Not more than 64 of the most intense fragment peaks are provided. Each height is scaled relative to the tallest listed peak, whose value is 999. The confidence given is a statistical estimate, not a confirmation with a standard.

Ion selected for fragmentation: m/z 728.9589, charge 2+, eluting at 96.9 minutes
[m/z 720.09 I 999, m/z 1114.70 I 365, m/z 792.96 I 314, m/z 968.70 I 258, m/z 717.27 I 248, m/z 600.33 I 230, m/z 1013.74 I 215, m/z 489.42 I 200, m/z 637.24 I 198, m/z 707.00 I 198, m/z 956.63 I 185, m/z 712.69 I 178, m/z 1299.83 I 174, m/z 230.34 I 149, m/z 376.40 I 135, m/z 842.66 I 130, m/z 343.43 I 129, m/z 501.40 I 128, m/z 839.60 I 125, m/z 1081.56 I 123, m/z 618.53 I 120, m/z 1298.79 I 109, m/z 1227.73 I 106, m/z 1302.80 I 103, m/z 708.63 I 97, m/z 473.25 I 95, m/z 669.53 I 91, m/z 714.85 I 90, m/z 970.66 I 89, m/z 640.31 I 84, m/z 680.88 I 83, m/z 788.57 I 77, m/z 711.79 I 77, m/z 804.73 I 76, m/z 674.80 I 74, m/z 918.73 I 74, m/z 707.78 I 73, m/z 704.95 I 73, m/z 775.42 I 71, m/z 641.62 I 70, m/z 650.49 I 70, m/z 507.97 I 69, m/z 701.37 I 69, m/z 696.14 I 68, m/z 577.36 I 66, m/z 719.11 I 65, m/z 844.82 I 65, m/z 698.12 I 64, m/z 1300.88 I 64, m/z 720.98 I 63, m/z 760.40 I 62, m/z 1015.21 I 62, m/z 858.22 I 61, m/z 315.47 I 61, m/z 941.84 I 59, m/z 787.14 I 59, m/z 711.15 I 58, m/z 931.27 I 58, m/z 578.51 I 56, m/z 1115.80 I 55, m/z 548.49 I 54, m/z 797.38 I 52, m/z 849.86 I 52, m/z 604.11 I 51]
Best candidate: [+229.1629]-LTGPAAVELK[+229.1629]
Certainty: high, 99%
Formula: C61[13C]8H119N13[15N]2O18
Calculated mass: 1455.9067 Da
Error: -2.3 ppm
Share of listed intensity explained: 42%
Bond coverage: 7 of 9
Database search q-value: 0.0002
Taxon: Homo sapiens
Marked peaks:
m/z 315.47: a1
m/z 343.43: b1
m/z 376.40: y1
m/z 489.42: y2
m/z 501.40: b3
m/z 618.53: y3
m/z 669.53: b5
m/z 720.09: precursor-H2O++
m/z 788.57: y5
m/z 839.60: b7
m/z 842.66: y6-NH3
m/z 956.63: y7
m/z 968.70: b8
m/z 1013.74: y8
m/z 1114.70: y9
m/z 1115.80: y9 isotope

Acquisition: In terms of species, the sample is from Homo sapiens. The digest was prepared with trypsin. Spectra were recorded on Orbitrap Fusion Lumos using CID fragmentation. Expect fragment mass errors of up to 0.5 m/z.